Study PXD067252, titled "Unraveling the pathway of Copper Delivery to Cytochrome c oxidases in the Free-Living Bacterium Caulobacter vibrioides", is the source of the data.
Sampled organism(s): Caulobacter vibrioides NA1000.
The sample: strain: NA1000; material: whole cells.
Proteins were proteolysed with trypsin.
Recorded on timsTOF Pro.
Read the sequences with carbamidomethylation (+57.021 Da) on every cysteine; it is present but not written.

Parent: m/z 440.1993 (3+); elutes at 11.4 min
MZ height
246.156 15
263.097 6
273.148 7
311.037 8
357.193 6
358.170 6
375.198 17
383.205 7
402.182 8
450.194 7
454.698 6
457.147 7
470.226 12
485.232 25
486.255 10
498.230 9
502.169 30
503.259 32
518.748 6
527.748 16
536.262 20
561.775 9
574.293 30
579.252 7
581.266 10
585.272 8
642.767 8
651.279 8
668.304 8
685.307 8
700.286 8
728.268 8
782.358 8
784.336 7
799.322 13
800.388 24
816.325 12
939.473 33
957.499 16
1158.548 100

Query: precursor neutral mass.
1317.576 Da, where the mass equals 3 times (m/z − 1.00728).

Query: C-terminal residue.
Arginine (R).

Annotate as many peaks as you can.
246.156,y2
375.198,y3
503.259,y4
574.293,y5
800.388,y7
536.262,y9^2
1158.548,y10
816.325,b7
358.170,y3-17
527.748,y9-17^2
502.169,b4-17
728.268,b6-17
383.205,internal RPE
498.230,internal DRPE

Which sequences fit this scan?
  CSDRPEAQEAR, probability 0.99

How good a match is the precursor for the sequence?
Theory gives m/z 440.1983; the error is then +2.2 ppm.

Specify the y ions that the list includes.
y2, y3, y4, y5, y7, y9 and y10.

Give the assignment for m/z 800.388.
Peak at m/z 800.388, assigned y7: the last 7 residues (PEAQEAR), charge 1+.

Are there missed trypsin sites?
None present.